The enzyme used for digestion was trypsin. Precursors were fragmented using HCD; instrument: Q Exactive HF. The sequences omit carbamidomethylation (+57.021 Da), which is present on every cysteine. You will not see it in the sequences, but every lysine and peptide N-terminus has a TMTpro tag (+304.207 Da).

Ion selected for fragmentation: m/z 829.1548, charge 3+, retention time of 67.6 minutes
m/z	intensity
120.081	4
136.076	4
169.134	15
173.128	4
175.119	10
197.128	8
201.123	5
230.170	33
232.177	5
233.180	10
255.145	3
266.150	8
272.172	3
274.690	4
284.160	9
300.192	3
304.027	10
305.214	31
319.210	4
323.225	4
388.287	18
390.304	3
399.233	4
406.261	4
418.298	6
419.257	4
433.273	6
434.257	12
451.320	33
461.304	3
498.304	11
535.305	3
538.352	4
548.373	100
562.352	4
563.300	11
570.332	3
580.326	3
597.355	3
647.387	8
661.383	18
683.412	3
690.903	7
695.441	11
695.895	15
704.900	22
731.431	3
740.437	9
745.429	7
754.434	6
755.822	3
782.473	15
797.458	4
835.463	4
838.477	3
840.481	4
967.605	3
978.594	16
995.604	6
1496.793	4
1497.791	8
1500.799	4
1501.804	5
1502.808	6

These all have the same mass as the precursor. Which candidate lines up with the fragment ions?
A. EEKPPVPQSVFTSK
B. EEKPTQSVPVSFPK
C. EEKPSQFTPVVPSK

Answer: B
The b and y ion matches total 6 for A, 14 for B and 6 for C.

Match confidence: confident, 99%
Fragment matches: 451.320 y1, 548.373 y2, 274.690 y2++, 695.441 y3, 782.473 y4, 978.594 y6, 434.257 b1, 563.300 b2, 995.604 b3, 498.304 b3++, 597.355 b5++, 661.383 b6++, 704.900 b7++, 754.434 b8++, 695.895 b7-H2O++, 745.429 b8-H2O++, 406.261 a1, 535.305 a2, 967.605 a3, 169.134 internal VP-CO, 197.128 internal VP, 266.150 internal SVP-H2O, 284.160 internal SVP, 562.352 internal EK, 120.081 imm. F, 305.214 whole tag